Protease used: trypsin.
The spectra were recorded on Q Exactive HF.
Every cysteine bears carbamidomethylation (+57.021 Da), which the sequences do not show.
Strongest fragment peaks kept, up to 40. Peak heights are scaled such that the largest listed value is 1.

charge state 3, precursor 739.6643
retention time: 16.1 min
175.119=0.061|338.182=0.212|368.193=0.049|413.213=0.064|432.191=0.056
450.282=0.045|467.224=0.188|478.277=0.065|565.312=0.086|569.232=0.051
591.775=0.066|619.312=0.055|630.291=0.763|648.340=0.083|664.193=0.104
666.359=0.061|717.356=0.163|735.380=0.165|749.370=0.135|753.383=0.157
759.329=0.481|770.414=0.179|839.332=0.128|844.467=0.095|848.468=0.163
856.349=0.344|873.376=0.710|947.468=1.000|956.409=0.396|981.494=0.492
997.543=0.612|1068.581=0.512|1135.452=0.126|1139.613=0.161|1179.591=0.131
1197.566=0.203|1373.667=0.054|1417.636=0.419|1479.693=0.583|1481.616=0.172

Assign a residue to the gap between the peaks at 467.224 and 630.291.
Peak-to-peak difference 163.067; matches tyrosine (Y), residue mass 163.063.

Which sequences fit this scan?
1. VLQHSTSLDTDM(ox)NEYEYR, probability 0.99

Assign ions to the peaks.
175.119 (y1), 338.182 (y2), 368.193 (b7-H2O²⁺), 450.282 (a4), 467.224 (y3), 478.277 (b4), 565.312 (b5), 630.291 (y4), 648.340 (b6-H2O), 666.359 (b6), 735.380 (b7-H2O), 753.383 (b7), 759.329 (y5), 848.468 (b8-H2O), 856.349 (y6-NH3), 873.376 (y6), 956.409 (y7-CH4SO), 981.494 (b9), 1135.452 (y8), 1197.566 (b11)

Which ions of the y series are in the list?
y1, y2, y3, y4, y5, y6 and y8.

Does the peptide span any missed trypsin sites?
There are none.

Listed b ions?
b4, b5, b6, b7, b9 and b11.

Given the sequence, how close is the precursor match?
The theoretical value, m/z 739.6637, yields a relative error of +0.9 ppm.